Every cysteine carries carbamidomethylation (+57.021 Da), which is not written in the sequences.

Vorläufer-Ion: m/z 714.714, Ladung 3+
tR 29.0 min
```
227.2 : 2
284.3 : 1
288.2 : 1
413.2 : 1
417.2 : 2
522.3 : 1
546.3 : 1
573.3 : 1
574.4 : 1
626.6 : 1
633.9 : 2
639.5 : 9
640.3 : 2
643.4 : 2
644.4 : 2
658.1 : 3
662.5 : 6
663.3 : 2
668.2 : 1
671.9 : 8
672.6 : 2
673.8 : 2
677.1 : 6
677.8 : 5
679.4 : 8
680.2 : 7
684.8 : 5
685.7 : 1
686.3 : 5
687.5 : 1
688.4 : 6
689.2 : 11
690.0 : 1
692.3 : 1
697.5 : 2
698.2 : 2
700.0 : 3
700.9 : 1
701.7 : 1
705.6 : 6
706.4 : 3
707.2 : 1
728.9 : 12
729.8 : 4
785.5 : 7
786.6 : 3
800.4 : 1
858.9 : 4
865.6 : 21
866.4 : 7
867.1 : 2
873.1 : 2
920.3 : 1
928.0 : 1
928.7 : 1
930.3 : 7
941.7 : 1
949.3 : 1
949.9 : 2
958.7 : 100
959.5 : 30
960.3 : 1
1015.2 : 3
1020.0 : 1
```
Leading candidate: IIGECINPTTNAALKEELR
Estimated confidence: 99%
Close rivals: n/a
Modifications: only the fixed ones | Molecular formula: C91H156N26O31S | Calculated monoisotopic mass: 2141.1151 Da | Share of listed intensity explained: 50% | Backbone bonds with an ion: 7 of 18 | Stretches of unproven order: P8-R19
Matched peaks: 639.5 -> y(17)+++; 671.9 -> y(12)++; 686.3 -> b(6); 728.9 -> y(13)++; 785.5 -> y(14)++; 865.6 -> y(15)++; 930.3 -> y(16)++; 958.7 -> y(17)++; 1015.2 -> y(18)++

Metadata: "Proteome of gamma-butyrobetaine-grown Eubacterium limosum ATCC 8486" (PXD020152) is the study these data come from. The sample was obtained from Eubacterium limosum. Experimental condition: strain: ATCC 8486; genome: CP019962.1; material: cells; treatment: gamma-butyrobetaine as growth substrate; dose: 50 mM; medium: defined anaerobic low salt medium. Protease for the digest: trypsin. What were the spectra measured on? Orbitrap Fusion. Fragment masses are of low resolution, good to about 0.5 m/z.